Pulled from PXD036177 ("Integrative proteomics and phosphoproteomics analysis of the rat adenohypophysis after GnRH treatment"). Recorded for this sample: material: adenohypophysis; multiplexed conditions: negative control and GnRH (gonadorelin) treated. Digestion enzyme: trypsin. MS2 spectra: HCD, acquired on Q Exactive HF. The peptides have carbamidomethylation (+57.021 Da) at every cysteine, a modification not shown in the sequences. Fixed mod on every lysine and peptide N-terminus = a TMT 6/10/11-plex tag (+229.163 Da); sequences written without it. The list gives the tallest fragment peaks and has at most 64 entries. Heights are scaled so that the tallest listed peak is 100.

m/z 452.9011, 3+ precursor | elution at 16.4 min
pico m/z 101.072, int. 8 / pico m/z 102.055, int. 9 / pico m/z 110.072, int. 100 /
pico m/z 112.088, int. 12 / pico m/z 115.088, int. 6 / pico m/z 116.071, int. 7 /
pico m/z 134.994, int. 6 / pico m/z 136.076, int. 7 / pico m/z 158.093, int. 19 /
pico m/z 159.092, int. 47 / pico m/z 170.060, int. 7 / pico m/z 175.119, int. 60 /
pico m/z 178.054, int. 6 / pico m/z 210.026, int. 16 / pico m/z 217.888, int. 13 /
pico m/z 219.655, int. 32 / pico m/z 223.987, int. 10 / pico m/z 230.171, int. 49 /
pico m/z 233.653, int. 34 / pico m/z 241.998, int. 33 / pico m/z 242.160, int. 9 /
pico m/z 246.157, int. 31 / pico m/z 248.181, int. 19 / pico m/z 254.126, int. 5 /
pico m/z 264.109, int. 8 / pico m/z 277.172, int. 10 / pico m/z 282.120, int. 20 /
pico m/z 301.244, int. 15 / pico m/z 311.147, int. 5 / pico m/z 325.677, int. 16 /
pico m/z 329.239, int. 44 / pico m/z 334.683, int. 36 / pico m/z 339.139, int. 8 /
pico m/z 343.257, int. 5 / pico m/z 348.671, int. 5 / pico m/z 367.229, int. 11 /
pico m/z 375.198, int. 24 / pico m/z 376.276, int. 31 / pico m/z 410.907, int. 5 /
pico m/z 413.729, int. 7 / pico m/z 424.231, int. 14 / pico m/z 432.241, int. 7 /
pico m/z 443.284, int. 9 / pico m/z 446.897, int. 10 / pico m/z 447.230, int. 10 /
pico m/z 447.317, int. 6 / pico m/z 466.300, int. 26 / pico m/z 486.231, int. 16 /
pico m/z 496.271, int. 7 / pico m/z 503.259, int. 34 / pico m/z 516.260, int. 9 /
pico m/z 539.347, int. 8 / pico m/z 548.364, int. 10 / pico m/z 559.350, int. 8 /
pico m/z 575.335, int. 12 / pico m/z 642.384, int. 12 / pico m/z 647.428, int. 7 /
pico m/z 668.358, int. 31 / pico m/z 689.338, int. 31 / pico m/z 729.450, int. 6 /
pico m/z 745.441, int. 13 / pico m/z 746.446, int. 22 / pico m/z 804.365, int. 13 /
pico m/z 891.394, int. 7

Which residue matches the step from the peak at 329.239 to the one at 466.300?
Subtraction gives 137.061, which matches the residue mass of histidine (H) (137.059).

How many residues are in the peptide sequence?
Length: 9 residues.

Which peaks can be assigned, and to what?
175.12 y1 +R, 246.16 y2 +A, 375.20 y3 +E, 503.26 y4 +Q, 689.34 y5 +W, 804.37 y6 +D, 891.39 y7 +S, 329.24 b1 +V, 466.30 b2 +H, 233.65 b2++, 277.17 b3++ +S, 668.36 b4 +D, 334.68 b4++, 158.09 y1-NH3, 486.23 y4-NH3, 325.68 b4-H2O++, 301.24 a1, 446.90 parent-H2O+++, 447.23 parent-NH3+++, 101.07 immonium Q, 102.06 immonium E, 110.07 immonium H, 112.09 immonium R-NH3, 159.09 immonium W, 230.17 whole tag

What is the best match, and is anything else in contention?
VHSDWQEAR (99%)